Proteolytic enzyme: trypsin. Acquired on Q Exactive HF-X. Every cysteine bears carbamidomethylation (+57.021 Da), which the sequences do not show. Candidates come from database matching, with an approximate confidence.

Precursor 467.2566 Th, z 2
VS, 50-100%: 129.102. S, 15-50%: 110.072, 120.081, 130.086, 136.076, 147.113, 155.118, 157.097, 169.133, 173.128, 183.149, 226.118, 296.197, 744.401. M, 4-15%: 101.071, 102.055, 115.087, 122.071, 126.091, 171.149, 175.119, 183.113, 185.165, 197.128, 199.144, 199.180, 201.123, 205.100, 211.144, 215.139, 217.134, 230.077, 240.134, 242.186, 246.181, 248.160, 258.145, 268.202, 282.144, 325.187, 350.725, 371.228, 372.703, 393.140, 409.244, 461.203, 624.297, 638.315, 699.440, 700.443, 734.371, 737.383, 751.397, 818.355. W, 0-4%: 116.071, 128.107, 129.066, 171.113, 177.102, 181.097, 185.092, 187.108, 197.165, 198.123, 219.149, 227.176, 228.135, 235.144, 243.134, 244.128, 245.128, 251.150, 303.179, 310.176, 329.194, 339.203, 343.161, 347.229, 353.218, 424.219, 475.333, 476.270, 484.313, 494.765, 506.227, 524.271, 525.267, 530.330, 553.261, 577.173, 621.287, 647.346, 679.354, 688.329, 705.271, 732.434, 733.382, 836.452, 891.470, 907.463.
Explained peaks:
- 129.10: y1-H2O
- 147.11: y1
- 130.09: y1-NH3
- 136.08: immonium Y
- 296.20: b3
- 155.12: a2
- 638.32: y5
- 393.14: internal NDY
- 246.18: y2
- 751.40: y6
- 409.24: y3
- 183.11: b2
- 268.20: a3
- 734.37: y6-NH3
- 525.27: b5
- 343.16: internal IND
- 621.29: y5-NH3
- 524.27: y4
- 688.33: b6
- 733.38: y6-H2O
- 506.23: internal INDY
Peptide: S[Dehydrated]LINDYVK (confidence 90%)
Modifications: dehydration on S1; Chemical formula: C43H68N10O13; Error: +2.0 ppm; Intensity explained: 34%